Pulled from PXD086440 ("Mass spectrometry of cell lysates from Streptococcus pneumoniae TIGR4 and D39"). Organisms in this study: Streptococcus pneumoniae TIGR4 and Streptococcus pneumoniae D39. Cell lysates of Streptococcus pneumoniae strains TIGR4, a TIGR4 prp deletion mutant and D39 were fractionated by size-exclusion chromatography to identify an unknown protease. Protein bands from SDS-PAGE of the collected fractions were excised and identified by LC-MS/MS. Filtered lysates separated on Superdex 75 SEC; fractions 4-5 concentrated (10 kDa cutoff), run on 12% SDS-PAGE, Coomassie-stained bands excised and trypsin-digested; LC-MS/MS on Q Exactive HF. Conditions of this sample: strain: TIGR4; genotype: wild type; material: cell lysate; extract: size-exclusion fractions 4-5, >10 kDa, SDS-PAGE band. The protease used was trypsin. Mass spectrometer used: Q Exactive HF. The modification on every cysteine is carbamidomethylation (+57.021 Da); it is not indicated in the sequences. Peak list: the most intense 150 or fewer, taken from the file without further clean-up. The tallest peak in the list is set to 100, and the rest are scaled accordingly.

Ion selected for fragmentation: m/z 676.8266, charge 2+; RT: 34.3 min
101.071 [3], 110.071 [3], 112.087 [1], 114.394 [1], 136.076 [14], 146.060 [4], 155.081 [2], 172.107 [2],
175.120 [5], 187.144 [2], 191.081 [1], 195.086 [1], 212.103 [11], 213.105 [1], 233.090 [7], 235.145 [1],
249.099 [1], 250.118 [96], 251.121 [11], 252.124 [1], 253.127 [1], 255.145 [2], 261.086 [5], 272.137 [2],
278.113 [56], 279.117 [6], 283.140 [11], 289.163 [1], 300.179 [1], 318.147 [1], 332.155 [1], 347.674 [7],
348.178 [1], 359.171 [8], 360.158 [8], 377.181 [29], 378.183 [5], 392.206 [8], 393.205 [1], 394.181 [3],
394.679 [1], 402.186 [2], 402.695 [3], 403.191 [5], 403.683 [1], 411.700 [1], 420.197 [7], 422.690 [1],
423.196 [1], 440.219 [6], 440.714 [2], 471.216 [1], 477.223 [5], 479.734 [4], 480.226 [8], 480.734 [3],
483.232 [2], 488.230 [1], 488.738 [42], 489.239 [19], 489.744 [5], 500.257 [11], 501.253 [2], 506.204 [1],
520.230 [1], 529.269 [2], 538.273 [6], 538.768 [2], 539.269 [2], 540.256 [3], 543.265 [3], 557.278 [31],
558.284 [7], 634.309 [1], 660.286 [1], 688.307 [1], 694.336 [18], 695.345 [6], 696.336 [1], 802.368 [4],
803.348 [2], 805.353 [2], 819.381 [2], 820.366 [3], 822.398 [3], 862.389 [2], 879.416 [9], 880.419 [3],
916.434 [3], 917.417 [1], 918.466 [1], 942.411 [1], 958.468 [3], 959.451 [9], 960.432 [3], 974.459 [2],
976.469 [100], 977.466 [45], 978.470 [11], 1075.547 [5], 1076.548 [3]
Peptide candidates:
1) NYVPGQHGPNNR (0.99)
Theoretical neutral mass: 1351.6381 Da
Precursor error: +0.4 ppm
Matched intensity: 86%
Cleavages seen: 9 of 11
Neutral mass: 1351.639 Da
Residues whose order the peaks leave open: N1-Y2, P9-N10
Fragment matches: 101.07 is imm Q, 110.07 is imm H, 112.09 is imm R-NH3, 136.08 is imm Y, 155.08 is int PG, 175.12 is y1, 195.09 is int HG, 212.10 is int PN, 213.11 is int PN M+1, 250.12 is a2, 251.12 is a2 M+1, 252.12 is a2 M+2, 261.09 is b2-NH3, 272.14 is y2-NH3, 278.11 is b2, 279.12 is b2 M+1, 283.14 is int PGQ, 289.16 is y2, 347.67 is y6^2, 348.18 is y6^2 M+1, 359.17 is b3-H2O, 360.16 is b3-NH3, 377.18 is b3, 378.18 is b3 M+1, 403.19 is y7-NH3^2, 411.70 is y7^2, 420.20 is int PGQH, 477.22 is int PGQHG, 480.23 is y9-NH3^2, 483.23 is y4-NH3, 488.74 is y9^2, 489.24 is y9^2 M+1, 489.74 is y9^2 M+2, 500.26 is y4, 538.27 is y10^2, 540.26 is y5-NH3, 557.28 is y5, 558.28 is y5 M+1, 694.34 is y6, 695.35 is y6 M+1, 822.40 is y7, 862.39 is y8-NH3, 879.42 is y8, 880.42 is y8 M+1, 959.45 is y9-NH3, 976.47 is y9, 977.47 is y9 M+1, 978.47 is y9 M+2, 1075.55 is y10, 1076.55 is y10 M+1